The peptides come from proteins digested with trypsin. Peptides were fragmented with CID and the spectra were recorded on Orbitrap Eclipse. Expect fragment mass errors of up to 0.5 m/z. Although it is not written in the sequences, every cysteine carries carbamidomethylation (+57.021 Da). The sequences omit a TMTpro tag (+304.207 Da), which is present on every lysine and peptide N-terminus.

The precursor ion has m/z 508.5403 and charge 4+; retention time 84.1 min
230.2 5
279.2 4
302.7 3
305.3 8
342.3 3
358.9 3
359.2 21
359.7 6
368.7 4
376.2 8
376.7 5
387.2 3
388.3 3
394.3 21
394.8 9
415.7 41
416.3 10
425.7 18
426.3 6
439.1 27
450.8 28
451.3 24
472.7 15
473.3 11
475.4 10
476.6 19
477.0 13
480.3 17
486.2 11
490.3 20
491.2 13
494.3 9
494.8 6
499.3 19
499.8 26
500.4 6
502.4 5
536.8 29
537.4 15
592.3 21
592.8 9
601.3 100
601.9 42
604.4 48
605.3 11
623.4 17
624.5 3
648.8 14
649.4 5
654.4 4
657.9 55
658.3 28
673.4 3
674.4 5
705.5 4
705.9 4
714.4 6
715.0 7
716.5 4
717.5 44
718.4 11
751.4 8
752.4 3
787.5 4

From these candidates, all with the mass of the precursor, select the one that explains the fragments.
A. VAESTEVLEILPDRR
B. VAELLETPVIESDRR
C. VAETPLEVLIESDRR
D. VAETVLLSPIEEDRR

It's B: VAELLETPVIESDRR. Matched b and y ions by option: 4 for A, 11 for B, 7 for C and 6 for D.

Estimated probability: 0.99
Peak labels: {"y10^2": 601.3, "y11^2": 657.9, "b3": 604.4, "b4": 717.5, "b5^2": 415.7, "y9^2": 536.8, "y11^3": 439.1, "b4 iso1": 718.4, "b3 iso1": 605.3, "y8^2": 486.2, "b2": 475.4, "a1": 376.2, "y12^2": 714.4}